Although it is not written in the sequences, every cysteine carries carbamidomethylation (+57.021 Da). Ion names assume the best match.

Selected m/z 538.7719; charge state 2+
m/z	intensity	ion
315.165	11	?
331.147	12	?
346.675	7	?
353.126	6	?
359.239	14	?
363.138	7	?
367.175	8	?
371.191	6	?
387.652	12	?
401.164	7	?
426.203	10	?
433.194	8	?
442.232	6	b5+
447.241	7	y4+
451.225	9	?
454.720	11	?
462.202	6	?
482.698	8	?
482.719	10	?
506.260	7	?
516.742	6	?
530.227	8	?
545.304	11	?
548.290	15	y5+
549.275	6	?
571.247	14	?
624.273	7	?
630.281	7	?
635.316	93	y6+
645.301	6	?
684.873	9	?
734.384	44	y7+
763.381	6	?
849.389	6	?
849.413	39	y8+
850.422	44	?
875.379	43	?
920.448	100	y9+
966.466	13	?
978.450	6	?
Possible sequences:
1) GVADVSTWGGK	99%
Modifications: none; Molecular formula: C47H73N13O16; Calculated mass: 1075.5298 Da; Error: -0.5 ppm; Explained intensity: 46%; Cleavages seen: 6 of 10; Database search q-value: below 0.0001; Observed mass: 1075.529 Da; Stretches of unproven order: G1-V2, W8-K11

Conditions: Sample origin: Flavobacterium johnsoniae. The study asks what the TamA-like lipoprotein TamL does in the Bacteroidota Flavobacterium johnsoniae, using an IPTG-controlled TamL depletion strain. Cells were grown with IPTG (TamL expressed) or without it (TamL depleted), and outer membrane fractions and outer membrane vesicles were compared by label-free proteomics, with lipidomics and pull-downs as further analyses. The sample: medium: CYE medium. The proteins had been digested by trypsin. Spectra were acquired on timsTOF Pro.